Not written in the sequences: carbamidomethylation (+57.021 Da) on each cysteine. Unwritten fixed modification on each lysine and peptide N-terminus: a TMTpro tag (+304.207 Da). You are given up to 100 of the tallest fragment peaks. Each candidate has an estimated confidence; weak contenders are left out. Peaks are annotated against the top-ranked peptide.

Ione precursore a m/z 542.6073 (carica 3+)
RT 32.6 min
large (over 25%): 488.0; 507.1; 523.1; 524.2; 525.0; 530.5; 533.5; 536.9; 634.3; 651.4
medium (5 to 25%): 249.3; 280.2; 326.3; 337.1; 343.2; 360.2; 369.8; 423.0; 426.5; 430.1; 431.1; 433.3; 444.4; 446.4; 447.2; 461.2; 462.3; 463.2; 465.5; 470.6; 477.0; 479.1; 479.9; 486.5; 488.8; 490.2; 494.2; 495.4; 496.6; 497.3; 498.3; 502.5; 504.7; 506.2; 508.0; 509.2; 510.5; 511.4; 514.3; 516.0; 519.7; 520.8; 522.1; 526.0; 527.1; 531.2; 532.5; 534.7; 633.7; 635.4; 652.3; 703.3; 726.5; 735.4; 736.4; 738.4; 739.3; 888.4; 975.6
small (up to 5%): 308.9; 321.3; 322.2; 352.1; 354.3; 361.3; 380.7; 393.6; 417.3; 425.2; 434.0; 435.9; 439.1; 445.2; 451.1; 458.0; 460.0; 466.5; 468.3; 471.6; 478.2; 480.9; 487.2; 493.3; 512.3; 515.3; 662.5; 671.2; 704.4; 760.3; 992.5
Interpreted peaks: nothing assigned
Top candidate: unassigned
Observed mass: 1624.800 Da

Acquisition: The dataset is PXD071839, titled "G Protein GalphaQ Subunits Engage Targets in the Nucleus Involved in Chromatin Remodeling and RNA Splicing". Sampled organism(s): Homo sapiens. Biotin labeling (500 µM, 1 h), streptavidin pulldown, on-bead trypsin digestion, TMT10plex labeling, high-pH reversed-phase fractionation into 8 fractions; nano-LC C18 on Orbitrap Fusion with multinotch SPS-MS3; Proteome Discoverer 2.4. The sample: strain: HEK293A; material: cells; extract: streptavidin pulldown of biotinylated proteins; multiplexed conditions: Galphaq(Q209L)-TurboID, Galphaq(wild type)-TurboID, TurboID-CaaX control. Digestion enzyme: trypsin. The fragmentation method was CID, and the measurements were made on Orbitrap Fusion. MS2 resolution: low (0.5 m/z tolerance).